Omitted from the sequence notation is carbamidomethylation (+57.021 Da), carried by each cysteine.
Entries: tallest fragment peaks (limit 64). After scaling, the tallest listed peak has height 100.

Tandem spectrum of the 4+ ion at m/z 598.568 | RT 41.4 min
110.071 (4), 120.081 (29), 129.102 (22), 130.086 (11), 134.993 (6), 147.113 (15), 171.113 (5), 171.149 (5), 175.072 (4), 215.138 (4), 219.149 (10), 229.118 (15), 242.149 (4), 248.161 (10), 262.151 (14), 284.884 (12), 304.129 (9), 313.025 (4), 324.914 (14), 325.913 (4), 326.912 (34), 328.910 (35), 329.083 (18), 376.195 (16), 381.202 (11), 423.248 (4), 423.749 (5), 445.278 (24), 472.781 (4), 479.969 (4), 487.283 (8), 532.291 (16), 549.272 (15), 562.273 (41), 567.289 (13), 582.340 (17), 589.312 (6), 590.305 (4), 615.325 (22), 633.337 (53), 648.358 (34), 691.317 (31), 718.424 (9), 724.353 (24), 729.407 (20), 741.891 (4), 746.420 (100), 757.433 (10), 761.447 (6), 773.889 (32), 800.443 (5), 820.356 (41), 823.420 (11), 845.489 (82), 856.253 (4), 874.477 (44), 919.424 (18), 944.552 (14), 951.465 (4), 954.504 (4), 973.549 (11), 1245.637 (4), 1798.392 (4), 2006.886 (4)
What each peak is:
147.113 y1 +K
445.278 y5
582.340 y6 +H
729.407 y7 +F
800.443 y8 +A
724.353 y14(2+)
773.889 y15(2+) +V
823.420 y16(2+) +V
532.291 b4
633.337 b5 +T
746.420 b6 +L
845.489 b7 +V
423.248 b7(2+)
944.552 b8 +V
472.781 b8(2+)
1245.637 b11 +ADD
129.102 y1-H2O
130.086 y1-NH3
741.891 y15-CH4SO(2+)
615.325 b5-H2O
718.424 a6
171.113 int VA
215.138 int TL
229.118 int VE
242.149 int AGL
110.071 immonium H
120.081 immonium F
Best hit: RFVETLVVADDKM[Oxidation]AAFHGAGLK - firm, 99%
PTMs: oxidation on M13; Calculated mass: 2390.2417 Da; Cleavages seen: 11 of 21; Observed mass: 2390.243 Da

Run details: The sample was prepared from Homo sapiens. For these spectra the fragmentation method was HCD.